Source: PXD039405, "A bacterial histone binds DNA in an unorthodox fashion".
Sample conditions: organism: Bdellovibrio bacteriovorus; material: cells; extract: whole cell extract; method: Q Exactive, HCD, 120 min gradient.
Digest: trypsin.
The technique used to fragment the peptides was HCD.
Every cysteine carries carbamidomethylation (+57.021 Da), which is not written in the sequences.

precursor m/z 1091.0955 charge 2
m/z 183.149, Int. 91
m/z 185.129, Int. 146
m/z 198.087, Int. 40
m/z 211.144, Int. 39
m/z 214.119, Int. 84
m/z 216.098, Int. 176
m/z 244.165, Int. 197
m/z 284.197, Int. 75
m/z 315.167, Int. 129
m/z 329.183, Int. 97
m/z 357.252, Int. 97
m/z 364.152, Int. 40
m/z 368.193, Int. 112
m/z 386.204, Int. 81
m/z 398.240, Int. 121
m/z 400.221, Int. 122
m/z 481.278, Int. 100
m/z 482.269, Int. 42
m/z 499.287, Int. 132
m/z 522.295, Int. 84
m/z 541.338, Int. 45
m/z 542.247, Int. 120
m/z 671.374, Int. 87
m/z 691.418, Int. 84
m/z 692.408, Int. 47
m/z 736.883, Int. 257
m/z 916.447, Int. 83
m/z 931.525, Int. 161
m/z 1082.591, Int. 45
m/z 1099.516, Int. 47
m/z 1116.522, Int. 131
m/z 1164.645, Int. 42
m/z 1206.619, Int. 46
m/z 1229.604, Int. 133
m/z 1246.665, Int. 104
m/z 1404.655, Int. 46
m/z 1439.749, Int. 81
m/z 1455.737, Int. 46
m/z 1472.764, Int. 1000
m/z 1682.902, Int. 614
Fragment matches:
- 244.165: y(2) +PK
- 357.252: y(3) +L
- 671.374: y(6) +NAE
- 931.525: y(8) +FL
- 1246.665: y(11) +SLD
- 1472.764: y(13) +PE
- 736.883: y(13) 2+
- 1682.902: y(15) +PI
- 185.129: b(2) +LA
- 284.197: b(3) +V
- 398.240: b(4) +N
- 499.287: b(5) +T
- 1455.737: y(13)-NH3
- 481.278: b(5)-H2O
- 691.418: b(7)-H2O
- 1082.591: p-NH3 2+
- 183.149: internal PI-CO
- 198.087: internal NT-H2O
- 211.144: internal PI
- 214.119: internal VN
- 216.098: internal NT
- 315.167: internal VNT
- 386.204: internal AVNT
- 542.247: internal PESLD
Best candidate: LAVNTPIPESLDFLNAELPK [99%]
Formula: C100H161N23O31; Theoretical neutral mass: 2180.1729 Da; Precursor mass error: +1.6 ppm; Explained intensity: 77%; Backbone bonds with an ion: 10 of 19; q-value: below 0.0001; From protein: Metallopeptidase (B9G79_01765, A0A1Z3N4I4); Protein positions: 274-293; Protein's organism: Bdellovibrio bacteriovorus; Neutral mass: 2180.176 Da; Order not shown by the fragments: L1-A2, P6-I7, P8-E9, S10-D12, F13-L14, N15-E17, P19-K20